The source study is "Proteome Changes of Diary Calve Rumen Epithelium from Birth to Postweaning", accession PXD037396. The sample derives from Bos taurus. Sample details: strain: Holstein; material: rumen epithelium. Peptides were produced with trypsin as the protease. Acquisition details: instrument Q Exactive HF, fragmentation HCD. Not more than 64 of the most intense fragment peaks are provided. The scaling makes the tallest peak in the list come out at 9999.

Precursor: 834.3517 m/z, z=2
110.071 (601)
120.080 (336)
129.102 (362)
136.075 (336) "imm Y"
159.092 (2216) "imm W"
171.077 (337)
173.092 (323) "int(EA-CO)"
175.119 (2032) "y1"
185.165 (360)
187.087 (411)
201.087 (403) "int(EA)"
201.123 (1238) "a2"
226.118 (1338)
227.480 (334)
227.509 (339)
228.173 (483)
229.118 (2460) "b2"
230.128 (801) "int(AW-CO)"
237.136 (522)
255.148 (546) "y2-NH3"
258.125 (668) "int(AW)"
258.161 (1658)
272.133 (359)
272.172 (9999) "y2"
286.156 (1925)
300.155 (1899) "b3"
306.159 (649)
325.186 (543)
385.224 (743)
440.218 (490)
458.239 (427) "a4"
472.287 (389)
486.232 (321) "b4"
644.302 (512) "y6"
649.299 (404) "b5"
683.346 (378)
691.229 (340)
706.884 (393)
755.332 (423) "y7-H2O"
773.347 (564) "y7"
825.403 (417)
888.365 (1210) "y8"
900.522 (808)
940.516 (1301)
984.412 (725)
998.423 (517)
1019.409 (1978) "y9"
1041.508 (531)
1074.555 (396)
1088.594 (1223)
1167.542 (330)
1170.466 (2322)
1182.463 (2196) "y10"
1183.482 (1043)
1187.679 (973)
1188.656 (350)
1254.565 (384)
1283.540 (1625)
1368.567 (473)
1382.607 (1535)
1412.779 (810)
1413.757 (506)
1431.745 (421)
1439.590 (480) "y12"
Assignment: VEAWYMDEAADDPR (very high)
Mods: none
Elemental formula: C72H102N18O26S
Error: -2.7 ppm
Share of listed intensity explained: 51%
Bond coverage: 9 of 13
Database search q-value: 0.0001
Protein match: Acireductone dioxygenase (ADI1, Q3ZBL1)
Organism: Bos taurus
Measured neutral mass: 1666.689 Da